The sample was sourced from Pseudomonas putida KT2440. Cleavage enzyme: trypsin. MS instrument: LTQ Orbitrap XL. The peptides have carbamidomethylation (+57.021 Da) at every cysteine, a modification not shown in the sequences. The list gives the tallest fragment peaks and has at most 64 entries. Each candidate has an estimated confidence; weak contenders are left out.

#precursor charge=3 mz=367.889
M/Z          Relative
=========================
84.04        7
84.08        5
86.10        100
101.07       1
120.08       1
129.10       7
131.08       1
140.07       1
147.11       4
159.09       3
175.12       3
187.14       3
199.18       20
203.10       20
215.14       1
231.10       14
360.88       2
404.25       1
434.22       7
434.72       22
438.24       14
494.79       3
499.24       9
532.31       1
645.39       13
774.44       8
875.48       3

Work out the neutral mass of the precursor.
By the relation M = (m/z − 1.00728) × 3, M is 1100.645 Da.

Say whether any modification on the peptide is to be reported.
No modifications to list.

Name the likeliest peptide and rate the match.
LLTELQKEK
Confidence in the match: near certain

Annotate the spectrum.
84.04	E-H2O immonium
84.08	K-NH3 immonium
86.10	L/I immonium
101.07	Q immonium
129.10	y1-H2O
147.11	y1
187.14	internal LT-CO
199.18	a2
203.10	internal TE-CO
215.14	internal LT
231.10	internal TE
404.25	y3
438.24	y7 2+
494.79	y8 2+
532.31	y4
645.39	y5
774.44	y6
875.48	y7